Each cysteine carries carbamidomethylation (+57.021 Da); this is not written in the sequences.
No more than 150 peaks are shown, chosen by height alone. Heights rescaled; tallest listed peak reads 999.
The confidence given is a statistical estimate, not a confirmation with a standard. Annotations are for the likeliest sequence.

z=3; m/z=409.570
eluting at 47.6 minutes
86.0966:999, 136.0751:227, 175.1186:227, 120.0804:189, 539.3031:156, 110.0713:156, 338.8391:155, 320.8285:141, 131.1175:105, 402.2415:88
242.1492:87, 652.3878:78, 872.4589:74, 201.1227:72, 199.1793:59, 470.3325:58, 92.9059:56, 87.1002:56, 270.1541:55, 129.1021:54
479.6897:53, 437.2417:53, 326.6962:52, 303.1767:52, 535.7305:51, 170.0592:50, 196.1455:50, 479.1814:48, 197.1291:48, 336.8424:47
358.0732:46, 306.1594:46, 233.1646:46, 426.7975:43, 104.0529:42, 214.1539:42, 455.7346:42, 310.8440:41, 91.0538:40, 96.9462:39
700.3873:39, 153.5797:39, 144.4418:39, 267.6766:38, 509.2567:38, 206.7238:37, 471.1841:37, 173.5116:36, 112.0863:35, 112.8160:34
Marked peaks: 86.0966 -> immonium L/I, 87.1002 -> immonium L/I isotope, 110.0713 -> immonium H, 112.0863 -> immonium R-NH3, 136.0751 -> immonium Y, 175.1186 -> y1+, 214.1539 -> a2+, 242.1492 -> b2+, 270.1541 -> y4++, 303.1767 -> y2+, 326.6962 -> y5++, 402.2415 -> y3+, 539.3031 -> y4+, 652.3878 -> y5+
Potential peptides:
#1 LQLGYLHVQR | 0.99
Cleavages seen: 6 of 9
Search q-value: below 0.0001
Protein's organism: Nitrospira moscoviensis
Precursor neutral mass: 1225.688 Da
Residues whose order the peaks leave open: L1-Q2, L3-Y5

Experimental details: Species sampled: Nitrospira moscoviensis. The sample: run type: fraction series; strain: M-1; genome: NZ_CP011801.1; material: cells; medium: NOB mineral salts medium with nitrite; setting: membrane bioreactor, steady state; extract: soluble protein fraction, high pH reversed-phase fractionated; fraction: high pH fraction 8. enzyme=trypsin. Acquired on Q Exactive.